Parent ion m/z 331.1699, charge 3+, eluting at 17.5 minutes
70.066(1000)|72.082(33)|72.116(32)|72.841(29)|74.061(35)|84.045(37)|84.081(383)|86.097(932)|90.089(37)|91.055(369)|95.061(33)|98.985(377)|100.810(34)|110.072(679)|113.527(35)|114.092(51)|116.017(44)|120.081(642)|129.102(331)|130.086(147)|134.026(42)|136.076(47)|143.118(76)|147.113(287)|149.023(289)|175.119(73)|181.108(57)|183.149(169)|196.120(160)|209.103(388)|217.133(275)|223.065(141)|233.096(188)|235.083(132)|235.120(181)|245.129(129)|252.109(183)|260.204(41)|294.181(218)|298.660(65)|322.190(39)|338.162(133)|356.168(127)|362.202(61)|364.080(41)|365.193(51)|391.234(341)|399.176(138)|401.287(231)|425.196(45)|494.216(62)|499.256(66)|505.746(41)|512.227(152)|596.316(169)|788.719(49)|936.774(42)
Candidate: HAFSSAPFK, probability 0.80 / something else, probability 0.20
Neutral mass: 990.488 Da
Ion assignments:
- imm. P, 70.066
- y1(2+), 74.061
- imm. K-NH3, 84.081
- imm. H, 110.072
- imm. F, 120.081
- y1-H2O, 129.102
- y1-NH3, 130.086
- y1, 147.113
- a2, 181.108
- y3(2+), 196.120
- b2, 209.103
- internal PF-CO, 217.133
- internal PF, 245.129
- y2, 294.181
- b3-H2O, 338.162
- b3, 356.168
- y3, 391.234
- b4-H2O, 425.196
- b5-H2O, 512.227

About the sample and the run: Sample conditions: organism: Helicobacter pylori. The digest was prepared with trypsin.